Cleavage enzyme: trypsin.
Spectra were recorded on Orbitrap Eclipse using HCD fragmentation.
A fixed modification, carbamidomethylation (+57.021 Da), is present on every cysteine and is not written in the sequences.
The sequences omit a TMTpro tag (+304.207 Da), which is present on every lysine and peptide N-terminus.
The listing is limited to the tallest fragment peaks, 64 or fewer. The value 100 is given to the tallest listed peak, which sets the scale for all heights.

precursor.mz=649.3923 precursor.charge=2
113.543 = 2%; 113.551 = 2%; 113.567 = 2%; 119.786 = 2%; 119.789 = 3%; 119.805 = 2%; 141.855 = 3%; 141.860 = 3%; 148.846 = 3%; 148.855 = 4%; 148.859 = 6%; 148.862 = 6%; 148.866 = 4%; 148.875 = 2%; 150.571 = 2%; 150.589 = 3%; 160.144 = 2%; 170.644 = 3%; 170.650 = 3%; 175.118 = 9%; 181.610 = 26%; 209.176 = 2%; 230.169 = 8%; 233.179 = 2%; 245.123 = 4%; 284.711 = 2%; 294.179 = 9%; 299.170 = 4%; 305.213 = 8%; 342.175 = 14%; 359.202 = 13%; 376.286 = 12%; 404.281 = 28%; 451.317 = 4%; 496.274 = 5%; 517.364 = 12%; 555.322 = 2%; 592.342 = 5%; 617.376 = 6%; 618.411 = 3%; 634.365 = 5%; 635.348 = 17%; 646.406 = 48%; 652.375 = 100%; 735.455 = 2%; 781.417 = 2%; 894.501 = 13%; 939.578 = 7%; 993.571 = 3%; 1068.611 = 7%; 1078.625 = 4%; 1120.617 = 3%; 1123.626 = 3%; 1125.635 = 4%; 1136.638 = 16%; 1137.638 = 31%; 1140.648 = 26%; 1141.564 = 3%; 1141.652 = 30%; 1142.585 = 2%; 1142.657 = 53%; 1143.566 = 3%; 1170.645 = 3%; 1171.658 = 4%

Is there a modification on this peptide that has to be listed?
No modifications to list.

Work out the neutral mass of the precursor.
Using (m/z − 1.00728) × 2, the mass is 1296.770 Da.

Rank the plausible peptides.
1) VLEPPVPSR, 99%

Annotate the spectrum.
175.118 -> y1; 359.202 -> y3; 555.322 -> y5; 652.375 -> y6; 781.417 -> y7; 894.501 -> y8; 404.281 -> b1; 517.364 -> b2; 646.406 -> b3; 939.578 -> b6; 245.123 -> y2-NH3; 342.175 -> y3-NH3; 634.365 -> y6-H2O; 635.348 -> y6-NH3; 376.286 -> a1; 618.411 -> a3; 294.179 -> PPV internal; 305.213 -> tag ion

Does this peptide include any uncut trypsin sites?
Count: 0.

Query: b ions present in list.
b1, b2, b3 and b6.